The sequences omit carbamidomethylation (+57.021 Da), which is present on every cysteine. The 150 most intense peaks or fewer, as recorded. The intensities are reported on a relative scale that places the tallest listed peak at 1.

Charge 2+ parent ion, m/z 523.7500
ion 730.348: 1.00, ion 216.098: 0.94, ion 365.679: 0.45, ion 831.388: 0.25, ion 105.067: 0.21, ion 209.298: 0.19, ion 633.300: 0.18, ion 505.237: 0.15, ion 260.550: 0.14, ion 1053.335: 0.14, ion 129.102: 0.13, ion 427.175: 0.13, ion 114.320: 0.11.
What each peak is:
505.24	y4
633.30	y5
730.35	y6
365.68	y6^2+
831.39	y7
216.10	b2
Top candidate: SQTPQDTNR (90%)
Calculated mass: 1045.4789 Da
Precursor mass error: +6.3 ppm
Matched intensity: 74%
Backbone bonds with an ion: 4 of 8
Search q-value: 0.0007
From protein: BCL2/adenovirus E1B 19 kDa protein-interacting protein 3 (BNIP3, Q12983)
Protein's organism: Homo sapiens
Precursor neutral mass: 1045.485 Da
Residues the ladder does not order: S1-Q2, D6-R9

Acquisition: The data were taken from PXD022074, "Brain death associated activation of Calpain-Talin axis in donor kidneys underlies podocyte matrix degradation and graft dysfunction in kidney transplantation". organism=Homo sapiens. The study asks whether proteolytic degradation of podocyte cytoskeletal proteins in kidneys donated after brain death relates to post-transplant graft dysfunction. Pooled donor kidney biopsies from suboptimal and good outcome groups were separated by SDS-PAGE, and gel lanes were cut into slices for protein topography and migration analysis (PROTOMAP). Each pool was run in two aliquot lanes. The digestion used trypsin. Recorded on Q Exactive HF.